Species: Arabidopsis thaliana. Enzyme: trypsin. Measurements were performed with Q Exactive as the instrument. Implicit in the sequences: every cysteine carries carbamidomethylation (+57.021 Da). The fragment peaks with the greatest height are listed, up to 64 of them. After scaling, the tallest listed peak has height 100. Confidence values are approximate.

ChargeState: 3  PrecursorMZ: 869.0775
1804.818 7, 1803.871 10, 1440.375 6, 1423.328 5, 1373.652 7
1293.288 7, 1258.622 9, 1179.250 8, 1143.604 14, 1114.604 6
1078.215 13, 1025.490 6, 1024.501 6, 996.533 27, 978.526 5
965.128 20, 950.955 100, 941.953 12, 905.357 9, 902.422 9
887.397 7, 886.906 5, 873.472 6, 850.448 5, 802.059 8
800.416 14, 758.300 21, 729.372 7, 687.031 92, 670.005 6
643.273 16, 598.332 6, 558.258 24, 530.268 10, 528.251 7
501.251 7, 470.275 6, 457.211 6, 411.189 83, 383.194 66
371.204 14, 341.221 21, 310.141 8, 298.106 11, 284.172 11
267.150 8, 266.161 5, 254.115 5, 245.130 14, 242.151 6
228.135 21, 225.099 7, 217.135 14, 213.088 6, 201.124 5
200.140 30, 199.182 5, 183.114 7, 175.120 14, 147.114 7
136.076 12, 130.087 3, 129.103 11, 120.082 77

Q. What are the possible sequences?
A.
- [Gln->pyro-Glu]-QADLFFPPDFADDFPVAMQVSHK, probability 99%

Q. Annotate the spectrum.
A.
  950.96 y17^2
  411.19 b4
  120.08 imm. F
  383.19 a4
  200.14 int QV-CO
  996.53 y9
  558.26 b5
  228.14 int QV
  643.27 int PPDFAD
  800.42 y7
  245.13 int FP
  1143.60 y10
  371.20 y3
  217.14 int FP-CO
  941.95 y17-H2O^2
  298.11 b3
  284.17 y2
  129.10 y1-H2O
  1803.87 y16
  902.42 y16^2
  1258.62 y11
  310.14 int PPD
  267.15 y2-NH3
  729.37 y6
  225.10 int SH
  1373.65 y12
  528.25 int PPDFA
  147.11 y1
  213.09 int PD
  470.28 y4
  457.21 int FPPD
  598.33 y5
  1024.50 y18^2
  266.16 y2-H2O
  978.53 y9-H2O
  130.09 y1-NH3

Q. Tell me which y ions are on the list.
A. y1, y2, y3, y4, y5, y6, y7, y9, y10, y11, y12, y16, y17 and y18.

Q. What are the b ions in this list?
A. b3, b4 and b5.

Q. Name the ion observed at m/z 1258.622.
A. The peak at m/z 1258.622 is the ion y11, which here means the last 11 residues (DFPVAMQVSHK), charge 1+.

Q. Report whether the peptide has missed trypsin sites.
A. None.